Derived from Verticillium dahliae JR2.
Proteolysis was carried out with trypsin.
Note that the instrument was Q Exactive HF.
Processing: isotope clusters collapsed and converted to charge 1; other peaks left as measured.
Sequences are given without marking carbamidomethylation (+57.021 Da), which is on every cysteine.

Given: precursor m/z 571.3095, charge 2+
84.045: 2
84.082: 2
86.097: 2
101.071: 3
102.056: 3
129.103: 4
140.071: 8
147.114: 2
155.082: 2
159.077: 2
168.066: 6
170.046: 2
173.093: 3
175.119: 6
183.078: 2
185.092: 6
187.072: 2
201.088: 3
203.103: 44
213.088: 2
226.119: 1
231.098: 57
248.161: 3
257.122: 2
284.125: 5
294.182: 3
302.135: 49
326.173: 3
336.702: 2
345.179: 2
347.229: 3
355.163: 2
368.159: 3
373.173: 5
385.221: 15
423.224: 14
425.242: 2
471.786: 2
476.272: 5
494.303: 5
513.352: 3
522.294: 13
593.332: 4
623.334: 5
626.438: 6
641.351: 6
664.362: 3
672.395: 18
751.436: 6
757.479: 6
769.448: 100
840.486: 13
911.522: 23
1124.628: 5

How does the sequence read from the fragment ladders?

For precursor m/z 571.3095 and charge 2+: neutral mass 1140.604 Da.

y series, C-terminal end first, starting from the mass of water plus a proton (19.018):
y1 147.114: +128.096 = K
y2 248.161: +101.047 = T
y3 347.229: +99.068 = V
y4 476.272: +129.043 = E
y6 672.395: +196.123 = tentatively P + V, order unknown
y7 769.448: +97.053 = P
y8 840.486: +71.038 = A
y9 911.522: +71.036 = A
Beyond the last y ion, up to the whole peptide (MH+): 230.09 = tentatively E + T, or M + V, order unknown

We read the b series from the N-terminus, starting from a proton (1.007):
b2 231.098: +230.091 = tentatively E + T, or M + V, order unknown
b3 302.135: +71.037 = A
b4 373.173: +71.038 = A

Reading, N- to C-terminus: [gap 230.091]AAP[gap 196.123]EVTK (unresolved stretches are given as masses).

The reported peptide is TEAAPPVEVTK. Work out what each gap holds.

230.091: TE, 230.090 by calculation
196.123: PV, 196.121 by calculation
Total: 1140.603 Da calculated, 1140.604 Da from the precursor.

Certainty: 0.99
Marked peaks:
84.045	Imm-E-H2O
84.082	Imm-K-NH3
102.056	Imm-E
129.103	y1-H2O
147.114	y1
173.093	internal EA-CO
183.078	internal EA-H2O
201.088	internal EA
203.103	a2
213.088	b2-H2O
231.098	b2
248.161	y2
284.125	b3-H2O
294.182	internal PPV
302.135	b3
326.173	internal PVE
336.702	y6^2
345.179	a4
347.229	y3
355.163	b4-H2O
373.173	b4
423.224	internal PPVE
425.242	internal PVEV
476.272	y4
522.294	internal PPVEV
672.395	y6
751.436	y7-H2O
769.448	y7
840.486	y8
911.522	y9